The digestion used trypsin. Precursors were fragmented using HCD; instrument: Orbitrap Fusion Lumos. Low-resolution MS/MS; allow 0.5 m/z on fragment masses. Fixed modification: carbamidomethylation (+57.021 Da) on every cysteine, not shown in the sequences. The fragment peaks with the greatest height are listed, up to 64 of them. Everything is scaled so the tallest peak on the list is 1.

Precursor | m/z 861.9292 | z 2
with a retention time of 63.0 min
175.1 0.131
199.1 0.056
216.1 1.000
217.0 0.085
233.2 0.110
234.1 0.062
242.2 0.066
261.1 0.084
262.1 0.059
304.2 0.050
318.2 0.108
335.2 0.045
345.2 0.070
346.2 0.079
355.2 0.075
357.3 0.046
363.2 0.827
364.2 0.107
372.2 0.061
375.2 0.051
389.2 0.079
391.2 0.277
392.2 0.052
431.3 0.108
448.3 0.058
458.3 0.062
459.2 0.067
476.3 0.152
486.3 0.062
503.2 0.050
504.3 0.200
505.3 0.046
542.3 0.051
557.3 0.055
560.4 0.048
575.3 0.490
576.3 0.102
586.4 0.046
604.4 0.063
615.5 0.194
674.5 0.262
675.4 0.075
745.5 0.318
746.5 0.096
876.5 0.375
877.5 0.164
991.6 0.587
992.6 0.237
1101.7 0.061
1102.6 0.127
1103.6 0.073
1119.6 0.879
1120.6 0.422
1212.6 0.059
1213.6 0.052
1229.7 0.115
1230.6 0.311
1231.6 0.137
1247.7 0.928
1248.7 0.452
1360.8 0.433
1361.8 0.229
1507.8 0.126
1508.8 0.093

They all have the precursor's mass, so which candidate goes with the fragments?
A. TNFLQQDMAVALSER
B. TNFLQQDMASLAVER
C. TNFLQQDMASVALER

The answer is TNFLQQDMAVALSER, option A.

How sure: confident, 99%
Fragment assignments:
216.1: b2
1247.7: y11
1119.6: y10
363.2: b3
991.6: y9
575.3: y5
1248.7: y11+i
1360.8: y12
1120.6: y10+i
876.5: y8
745.5: y7
1230.6: y11-NH3
391.2: y3
674.5: y6
992.6: y9+i
1361.8: y12+i
504.3: y4
615.5: y11-H2O^2
877.5: y8+i
476.3: b4
1231.6: y11-NH3+i
175.1: y1
1102.6: y10-NH3
1507.8: y13
1229.7: y11-H2O
364.2: b3+i
576.3: y5+i
746.5: y7+i
1508.8: y13+i
346.2: b3-NH3
675.4: y6+i
1103.6: y10-NH3+i
345.2: b3-H2O
459.2: b4-NH3
604.4: b5
486.3: y4-H2O
458.3: b4-H2O
1101.7: y10-H2O
448.3: a4
199.1: b2-NH3
557.3: y5-H2O
392.2: y3+i
304.2: y2
560.4: y10^2
586.4: b5-H2O
505.3: y4+i
335.2: a3